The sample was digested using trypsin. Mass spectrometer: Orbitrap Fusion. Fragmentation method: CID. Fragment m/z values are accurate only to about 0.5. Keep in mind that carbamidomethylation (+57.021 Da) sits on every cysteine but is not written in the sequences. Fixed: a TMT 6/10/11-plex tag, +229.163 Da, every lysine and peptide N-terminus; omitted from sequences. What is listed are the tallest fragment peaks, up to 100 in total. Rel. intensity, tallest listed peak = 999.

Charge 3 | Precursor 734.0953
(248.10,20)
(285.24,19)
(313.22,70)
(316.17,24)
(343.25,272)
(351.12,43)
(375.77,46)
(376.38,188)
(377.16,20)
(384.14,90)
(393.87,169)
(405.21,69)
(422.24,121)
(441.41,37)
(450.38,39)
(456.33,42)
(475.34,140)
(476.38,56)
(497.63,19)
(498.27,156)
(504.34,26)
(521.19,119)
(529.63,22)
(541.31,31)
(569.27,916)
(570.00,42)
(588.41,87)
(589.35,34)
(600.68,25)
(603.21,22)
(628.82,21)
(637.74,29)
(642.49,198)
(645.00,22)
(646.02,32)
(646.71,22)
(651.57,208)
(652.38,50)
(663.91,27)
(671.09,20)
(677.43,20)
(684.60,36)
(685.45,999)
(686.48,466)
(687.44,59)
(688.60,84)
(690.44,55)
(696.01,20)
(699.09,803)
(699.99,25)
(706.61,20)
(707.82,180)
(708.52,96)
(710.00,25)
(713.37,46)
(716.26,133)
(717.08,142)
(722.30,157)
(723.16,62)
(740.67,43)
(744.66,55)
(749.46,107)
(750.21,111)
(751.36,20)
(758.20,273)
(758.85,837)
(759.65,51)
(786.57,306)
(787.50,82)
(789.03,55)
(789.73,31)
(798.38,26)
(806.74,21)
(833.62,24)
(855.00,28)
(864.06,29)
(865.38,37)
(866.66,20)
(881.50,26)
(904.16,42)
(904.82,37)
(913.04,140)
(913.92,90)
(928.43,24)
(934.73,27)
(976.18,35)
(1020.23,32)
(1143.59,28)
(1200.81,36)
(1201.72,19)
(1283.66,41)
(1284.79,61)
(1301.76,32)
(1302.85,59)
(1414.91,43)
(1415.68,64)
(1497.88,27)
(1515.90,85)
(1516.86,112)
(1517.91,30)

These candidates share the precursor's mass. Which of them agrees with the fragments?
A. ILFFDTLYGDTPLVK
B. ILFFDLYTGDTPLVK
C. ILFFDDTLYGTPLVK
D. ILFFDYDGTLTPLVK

D, namely ILFFDYDGTLTPLVK.

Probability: 0.99
Annotation:
- y1, 376.38
- y2, 475.34
- y3, 588.41
- y4, 685.45
- y5, 786.57
- y5²⁺, 393.87
- b1, 343.25
- b2, 456.33
- b7, 1143.59
- b9, 1301.76
- b9²⁺, 651.57
- b10²⁺, 707.82
- b11, 1515.90
- b11²⁺, 758.85
- b14²⁺, 913.04
- y11-H2O²⁺, 717.08
- b9-H2O, 1283.66
- b9-H2O²⁺, 642.49
- b10-H2O²⁺, 699.09
- b11-H2O²⁺, 749.46
- y2 M+1, 476.38
- y3 M+1, 589.35
- y4 M+1, 686.48
- y5 M+1, 787.50